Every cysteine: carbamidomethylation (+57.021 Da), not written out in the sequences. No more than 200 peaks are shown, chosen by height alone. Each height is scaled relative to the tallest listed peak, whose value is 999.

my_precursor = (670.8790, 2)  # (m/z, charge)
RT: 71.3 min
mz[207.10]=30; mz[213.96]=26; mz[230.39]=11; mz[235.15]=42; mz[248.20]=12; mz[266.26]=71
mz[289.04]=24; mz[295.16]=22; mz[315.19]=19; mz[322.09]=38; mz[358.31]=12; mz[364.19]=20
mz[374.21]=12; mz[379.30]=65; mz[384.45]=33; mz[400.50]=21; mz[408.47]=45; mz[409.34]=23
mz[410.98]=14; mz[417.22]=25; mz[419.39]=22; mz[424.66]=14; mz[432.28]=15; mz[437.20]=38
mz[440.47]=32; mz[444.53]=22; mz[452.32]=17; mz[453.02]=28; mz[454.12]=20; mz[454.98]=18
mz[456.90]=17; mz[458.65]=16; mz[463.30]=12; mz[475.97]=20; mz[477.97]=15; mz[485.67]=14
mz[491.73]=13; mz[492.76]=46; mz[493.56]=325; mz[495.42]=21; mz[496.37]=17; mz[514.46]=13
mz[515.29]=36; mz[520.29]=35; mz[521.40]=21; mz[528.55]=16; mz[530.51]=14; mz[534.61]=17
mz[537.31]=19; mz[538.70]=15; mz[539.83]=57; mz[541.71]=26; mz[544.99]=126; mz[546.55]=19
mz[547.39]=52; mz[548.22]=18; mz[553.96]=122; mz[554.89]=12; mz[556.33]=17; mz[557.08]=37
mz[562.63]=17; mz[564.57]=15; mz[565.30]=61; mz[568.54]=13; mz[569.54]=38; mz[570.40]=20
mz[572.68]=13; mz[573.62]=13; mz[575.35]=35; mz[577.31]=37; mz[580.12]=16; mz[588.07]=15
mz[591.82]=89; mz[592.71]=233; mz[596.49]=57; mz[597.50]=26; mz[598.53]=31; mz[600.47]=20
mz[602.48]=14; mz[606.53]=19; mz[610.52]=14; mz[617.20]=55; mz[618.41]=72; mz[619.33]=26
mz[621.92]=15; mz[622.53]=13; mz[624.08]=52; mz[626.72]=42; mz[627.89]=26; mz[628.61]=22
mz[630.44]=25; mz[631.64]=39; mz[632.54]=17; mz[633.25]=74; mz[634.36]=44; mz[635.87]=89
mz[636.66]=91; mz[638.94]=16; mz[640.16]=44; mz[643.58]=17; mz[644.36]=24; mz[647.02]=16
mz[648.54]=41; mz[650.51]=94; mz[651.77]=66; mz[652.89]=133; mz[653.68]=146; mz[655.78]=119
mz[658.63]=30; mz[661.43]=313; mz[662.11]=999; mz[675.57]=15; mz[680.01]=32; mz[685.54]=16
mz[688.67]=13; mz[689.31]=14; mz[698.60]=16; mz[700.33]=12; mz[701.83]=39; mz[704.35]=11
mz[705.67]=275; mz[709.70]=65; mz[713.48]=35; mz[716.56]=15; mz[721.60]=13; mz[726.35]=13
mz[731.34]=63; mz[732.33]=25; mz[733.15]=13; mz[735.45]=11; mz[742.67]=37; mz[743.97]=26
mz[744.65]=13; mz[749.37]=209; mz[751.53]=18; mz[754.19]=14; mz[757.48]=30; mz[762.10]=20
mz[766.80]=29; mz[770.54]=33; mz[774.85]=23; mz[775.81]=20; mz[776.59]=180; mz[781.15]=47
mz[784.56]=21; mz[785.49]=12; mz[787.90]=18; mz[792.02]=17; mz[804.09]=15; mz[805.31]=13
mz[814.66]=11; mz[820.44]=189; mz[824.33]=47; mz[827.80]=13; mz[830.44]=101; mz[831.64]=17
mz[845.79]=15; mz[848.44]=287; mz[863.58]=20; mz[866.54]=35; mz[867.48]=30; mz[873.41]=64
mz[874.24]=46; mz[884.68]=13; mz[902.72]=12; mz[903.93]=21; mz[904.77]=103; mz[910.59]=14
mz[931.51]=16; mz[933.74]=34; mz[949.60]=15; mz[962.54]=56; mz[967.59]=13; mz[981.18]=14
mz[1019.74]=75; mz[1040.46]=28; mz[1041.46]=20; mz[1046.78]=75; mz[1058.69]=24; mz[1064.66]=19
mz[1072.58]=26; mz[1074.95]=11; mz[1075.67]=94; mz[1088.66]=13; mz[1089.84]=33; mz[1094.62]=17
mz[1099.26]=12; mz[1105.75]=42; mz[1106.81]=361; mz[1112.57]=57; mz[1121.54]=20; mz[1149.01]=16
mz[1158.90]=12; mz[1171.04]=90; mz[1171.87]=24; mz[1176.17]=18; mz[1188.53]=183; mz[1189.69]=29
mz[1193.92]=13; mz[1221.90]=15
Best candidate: AYSDQAIVNLLK[Label:13C(6)] (0.99)
Mods: a heavy SILAC label on K12
Calculated mass: 1339.7443 Da
Mass error: -0.6 ppm
Share of listed intensity explained: 44%
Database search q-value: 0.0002
Source protein: Stalled ribosome sensor GCN1 (Gcn1, E9PVA8)
Protein positions: 2610-2621
Neutral mass: 1339.743 Da
Residues whose order the peaks leave open: A1-Y2
Peak annotations: 662.11: parent-H2O^2+, 1106.81: y10, 493.56: y4, 848.44: b8, 705.67: y6, 592.71: y5, 749.37: b7, 1188.53: b11, 776.59: y7, 544.99: y10-H2O^2+, 553.96: y10^2+, 904.77: y8, 830.44: b8-H2O, 1075.67: b10, 1019.74: y9, 618.41: b6-H2O, 266.26: y2, 379.30: y3, 565.30: b5, 962.54: b9, 547.39: b5-H2O, 235.15: b2, 437.20: b4, 1189.69: b11 iso1, 1058.69: b10-NH3, 419.39: b4-H2O, 548.22: b5-H2O iso1

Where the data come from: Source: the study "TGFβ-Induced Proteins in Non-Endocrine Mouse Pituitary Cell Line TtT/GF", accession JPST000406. The biological source of the sample is Mus musculus. Sample details: strain: TtT/GF; material: cultured cells; silac mix: vehicle (light) and SB431542 TGFβ receptor I inhibitor (heavy); fraction: fraction 21. The peptides come from proteins digested with trypsin. Measured on LTQ Orbitrap. Low-resolution MS/MS; allow 0.5 m/z on fragment masses.